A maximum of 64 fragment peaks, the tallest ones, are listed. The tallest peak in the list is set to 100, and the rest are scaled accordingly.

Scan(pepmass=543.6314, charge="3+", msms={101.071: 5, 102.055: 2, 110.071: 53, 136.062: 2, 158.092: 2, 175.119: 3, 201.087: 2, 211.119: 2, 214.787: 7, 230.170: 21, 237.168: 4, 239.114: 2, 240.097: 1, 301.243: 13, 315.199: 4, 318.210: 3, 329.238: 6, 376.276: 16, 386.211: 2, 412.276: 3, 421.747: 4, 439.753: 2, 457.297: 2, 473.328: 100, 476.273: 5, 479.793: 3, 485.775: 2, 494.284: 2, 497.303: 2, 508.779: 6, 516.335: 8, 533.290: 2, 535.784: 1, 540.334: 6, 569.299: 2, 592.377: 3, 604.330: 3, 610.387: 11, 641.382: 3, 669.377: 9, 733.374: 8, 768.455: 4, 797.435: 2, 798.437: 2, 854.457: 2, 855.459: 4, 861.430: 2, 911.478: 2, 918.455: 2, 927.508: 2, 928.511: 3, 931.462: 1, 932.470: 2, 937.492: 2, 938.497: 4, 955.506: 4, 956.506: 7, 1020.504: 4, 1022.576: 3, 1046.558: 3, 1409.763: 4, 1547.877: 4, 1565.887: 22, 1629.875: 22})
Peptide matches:
1. (+229.16)-VM(+15.99)QEQGTHPK(+229.16) | firm, 99%
PTMs: a TMT 6/10/11-plex tag on the N-terminus, oxidation on M2 and a TMT 6/10/11-plex tag on K10
Calculated mass: 1627.8758 Da
Bonds covered: 9 of 9
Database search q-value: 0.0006
Protein match: Myosin-9 (MYH9, P35579)
Precursor neutral mass: 1627.872 Da
Order taken from the database: none
Fragment matches: [(101.071, "imm. Q"), (102.055, "imm. E"), (110.071, "imm. H"), (211.119, "internal-TH-CO"), (230.170, "tag ion"), (237.168, "y2²⁺"), (239.114, "internal-TH"), (301.243, "a1"), (329.238, "b1"), (376.276, "y1"), (412.276, "b2-CH4SO"), (439.753, "y6-H2O²⁺"), (473.328, "y2"), (476.273, "b2"), (540.334, "b3-CH4SO"), (592.377, "y3-H2O"), (604.330, "b3"), (610.387, "y3"), (669.377, "b4-CH4SO"), (733.374, "b4"), (768.455, "y5"), (797.435, "b5-CH4SO"), (854.457, "b6-CH4SO"), (861.430, "b5"), (918.455, "b6"), (955.506, "b7-CH4SO")]

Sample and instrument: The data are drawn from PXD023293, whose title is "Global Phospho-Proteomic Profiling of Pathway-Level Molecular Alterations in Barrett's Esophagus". Sample origin: Homo sapiens. Sample conditions: material: esophageal biopsy; multiplexed: Barrett's esophagus, paired adjacent normal and non-Barrett's control biopsies. Protease for the digest: trypsin. The data come from Q Exactive HF-X. Peaks come from MaxQuant's processed lists, in which most multiply charged fragments are given as 1+.